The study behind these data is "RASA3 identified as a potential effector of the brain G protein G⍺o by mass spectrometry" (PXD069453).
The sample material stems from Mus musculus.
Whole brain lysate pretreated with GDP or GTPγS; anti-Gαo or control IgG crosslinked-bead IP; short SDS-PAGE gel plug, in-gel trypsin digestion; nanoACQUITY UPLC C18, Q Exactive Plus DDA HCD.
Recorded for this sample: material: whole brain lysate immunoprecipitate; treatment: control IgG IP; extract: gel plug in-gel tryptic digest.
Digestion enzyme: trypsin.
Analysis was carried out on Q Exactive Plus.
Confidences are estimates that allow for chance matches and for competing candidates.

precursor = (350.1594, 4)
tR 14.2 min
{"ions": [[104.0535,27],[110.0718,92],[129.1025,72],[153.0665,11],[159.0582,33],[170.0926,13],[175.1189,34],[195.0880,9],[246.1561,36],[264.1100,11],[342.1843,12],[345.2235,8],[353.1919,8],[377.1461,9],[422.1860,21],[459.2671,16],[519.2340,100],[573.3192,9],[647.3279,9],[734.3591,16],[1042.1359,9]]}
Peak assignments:
ion	m/z
y1	175.1189
y3	422.1860
y4	519.2340
y5	647.3279
y6	734.3591
internal-GH	195.0880
internal-HSK	353.1919
imm M	104.0535
imm H	110.0718
Top hit: NMSGHHSKPC[Carbamidomethyl]SR (0.99)
Formula: C54H88N22O18S2
Calculated mass: 1396.6088 Da
Error: -0.2 ppm
Backbone bonds with an ion: 5 of 11
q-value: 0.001
Protein's organism: Mus musculus
Observed mass: 1396.608 Da
Residues the ladder does not order: N1-H6, C10-S11